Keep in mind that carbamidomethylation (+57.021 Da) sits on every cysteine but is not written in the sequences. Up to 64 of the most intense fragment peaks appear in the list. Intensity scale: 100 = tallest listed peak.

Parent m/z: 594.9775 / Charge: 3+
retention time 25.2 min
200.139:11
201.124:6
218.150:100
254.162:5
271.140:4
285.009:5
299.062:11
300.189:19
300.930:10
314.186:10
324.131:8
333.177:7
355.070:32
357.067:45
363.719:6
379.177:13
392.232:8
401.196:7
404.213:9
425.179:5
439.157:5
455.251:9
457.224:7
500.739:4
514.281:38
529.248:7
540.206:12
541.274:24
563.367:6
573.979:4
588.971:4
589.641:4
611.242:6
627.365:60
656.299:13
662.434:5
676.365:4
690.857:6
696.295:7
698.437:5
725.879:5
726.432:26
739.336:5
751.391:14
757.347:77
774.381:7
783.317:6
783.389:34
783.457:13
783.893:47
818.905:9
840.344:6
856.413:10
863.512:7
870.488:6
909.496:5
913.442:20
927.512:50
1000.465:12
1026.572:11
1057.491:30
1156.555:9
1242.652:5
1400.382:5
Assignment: RPM(+15.99)IIVGSGVTDHADAK
Reliability: high
Runners-up: none
Mods: oxidation on M3
Theoretical neutral mass: 1781.9094 Da
Precursor mass error: +0.7 ppm
Bonds covered: 15 of 16
Precursor neutral mass: 1781.911 Da
Residues the ladder does not order: R1-P2
Peak assignments: y_2 = 218.150; y_7 = 757.347; b_5 = 627.365; b_9 = 927.512; b_15 2+ iso1 = 783.893; b_4 = 514.281; b_15 2+ = 783.389; y_11 = 1057.491; b_6 = 726.432; y_5 = 541.274; y_9 = 913.442; y_6 = 656.299; b_7 = 783.457; y_7 2+ = 379.177; y_10 = 1000.465; y_2-H2O = 200.139; b_10 = 1026.572; y_8 = 856.413; b_5 2+ = 314.186; y_12 = 1156.555; y_4 = 404.213; b_16 2+ = 818.905; b_9-H2O 2+ = 455.251; b_7 2+ = 392.232; int(DHA) = 324.131; b_3 = 401.196; y_3 = 333.177; b_9-CH4SO = 863.512; y_11 2+ = 529.248; y_9 2+ = 457.224; b_15-H2O 2+ = 774.381; b_5-CH4SO = 563.367; b_8 = 870.488; y_2-NH3 = 201.124; b_6 2+ = 363.719; b_12 = 1242.652; b_9-H2O = 909.496; b_6-CH4SO = 662.434; y_7-H2O = 739.336; b_14 2+ = 725.879; a_6 = 698.437; int(DHAD) = 439.157; b_2 = 254.162; int(TDHA) = 425.179; p-H2O 3+ = 588.971; y_10 2+ = 500.739; y_5 2+ = 271.140

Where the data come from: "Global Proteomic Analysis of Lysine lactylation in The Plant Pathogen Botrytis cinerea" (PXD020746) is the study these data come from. Sample details: organism: Botrytis cinerea; strain: B05.10; material: mycelium; genotype: wild type; medium: YEPD; extract: anti-lactyllysine enriched tryptic peptides. For digestion, trypsin was used. Note that the data were acquired on Q Exactive HF with HCD fragmentation.